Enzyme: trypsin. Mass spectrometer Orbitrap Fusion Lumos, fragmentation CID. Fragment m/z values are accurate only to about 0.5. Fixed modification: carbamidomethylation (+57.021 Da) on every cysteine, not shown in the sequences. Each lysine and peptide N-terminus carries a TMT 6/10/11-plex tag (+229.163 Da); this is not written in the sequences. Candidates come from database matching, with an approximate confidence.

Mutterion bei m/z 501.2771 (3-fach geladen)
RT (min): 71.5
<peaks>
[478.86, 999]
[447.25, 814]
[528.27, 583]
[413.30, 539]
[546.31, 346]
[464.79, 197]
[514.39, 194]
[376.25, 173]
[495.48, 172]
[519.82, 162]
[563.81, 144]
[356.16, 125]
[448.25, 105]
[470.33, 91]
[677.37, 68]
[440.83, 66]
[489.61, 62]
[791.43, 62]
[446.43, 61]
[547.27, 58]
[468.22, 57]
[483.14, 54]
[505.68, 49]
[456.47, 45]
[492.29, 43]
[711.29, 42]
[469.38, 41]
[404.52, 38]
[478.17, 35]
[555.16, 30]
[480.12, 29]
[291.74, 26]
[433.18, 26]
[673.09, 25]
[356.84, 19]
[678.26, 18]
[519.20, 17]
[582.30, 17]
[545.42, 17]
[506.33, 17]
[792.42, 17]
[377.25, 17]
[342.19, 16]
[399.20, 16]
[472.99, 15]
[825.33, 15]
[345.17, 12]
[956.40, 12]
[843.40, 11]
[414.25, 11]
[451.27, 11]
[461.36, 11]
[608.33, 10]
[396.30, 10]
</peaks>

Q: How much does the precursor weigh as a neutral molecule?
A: Using (m/z − 1.00728) × 3, the mass is 1500.809 Da.

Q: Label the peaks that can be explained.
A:
y1: 376.25
y2: 447.25
y3: 546.31
y4: 677.37
y5: 791.43
b2: 468.22
b3(2+): 291.74
b4: 711.29
b4(2+): 356.16
b5: 825.33
b5(2+): 413.30
b6: 956.40
b6(2+): 478.86
b7(2+): 528.27
b8(2+): 563.81
parent-18(3+): 495.48
y1 M+1: 377.25
y2 M+1: 448.25
y3 M+1: 547.27
y4 M+1: 678.26
y5 M+1: 792.42

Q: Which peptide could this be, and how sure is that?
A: THNENMVAK (99%)

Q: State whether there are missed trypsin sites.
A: Zero.

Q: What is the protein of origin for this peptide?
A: Large ribosomal subunit protein uL1 (Rpl10a, P62907), residues 139 to 147 (other genes whose proteins hold it: 1).

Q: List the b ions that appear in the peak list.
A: b2, b3, b4, b5, b6, b7 and b8.

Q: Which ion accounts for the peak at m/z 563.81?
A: m/z 563.81 is identified as b8(2+), representing the first 8 residues (THNENMVA), charge 2+.